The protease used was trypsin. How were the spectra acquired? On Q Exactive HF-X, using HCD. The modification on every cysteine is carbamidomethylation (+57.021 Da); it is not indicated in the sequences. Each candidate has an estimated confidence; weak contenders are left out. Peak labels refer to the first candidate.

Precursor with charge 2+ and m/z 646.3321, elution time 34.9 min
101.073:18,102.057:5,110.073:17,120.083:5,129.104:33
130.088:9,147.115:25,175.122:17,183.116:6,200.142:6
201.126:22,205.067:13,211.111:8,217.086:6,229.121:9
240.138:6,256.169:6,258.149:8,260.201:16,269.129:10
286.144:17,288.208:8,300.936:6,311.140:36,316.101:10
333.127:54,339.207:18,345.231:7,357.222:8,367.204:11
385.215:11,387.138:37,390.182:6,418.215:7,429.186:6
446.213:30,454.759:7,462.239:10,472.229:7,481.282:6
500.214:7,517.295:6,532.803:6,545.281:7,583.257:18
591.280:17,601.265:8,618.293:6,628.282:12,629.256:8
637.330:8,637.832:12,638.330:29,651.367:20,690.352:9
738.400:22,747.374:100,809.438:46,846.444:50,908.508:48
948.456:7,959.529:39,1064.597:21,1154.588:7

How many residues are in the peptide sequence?
Length: 12 residues.

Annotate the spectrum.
[(175.122, "y1 +R"), (462.239, "y4 +ASE"), (591.280, "y5 +E"), (690.352, "y6 +V"), (747.374, "y7 +G"), (846.444, "y8 +V"), (959.529, "y9 +L"), (205.067, "b2 +M[+15.9949]G"), (333.127, "b3 +Q"), (446.213, "b4 +L"), (545.281, "b5 +V"), (269.129, "b3-CH4SO"), (316.101, "b3-NH3"), (429.186, "b4-NH3"), (481.282, "b5-CH4SO"), (418.215, "a4"), (637.330, "prec-H2O++"), (256.169, "int. VGV"), (101.073, "immonium Q"), (102.057, "immonium E"), (637.832, "prec-H2O++ iso1")]

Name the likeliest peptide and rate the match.
M[+15.9949]GQLVGVEASER
How sure: very strong, 99%
Other candidates: none in contention
Apparently also in the isolation window: EVGVVASPHELR/2 at m/z 646.86, with b2 229.121, b3 286.144, y2 288.208, b4 385.215, y5 651.367, y6 738.400, y7 809.438, y8 908.508, y10 1064.597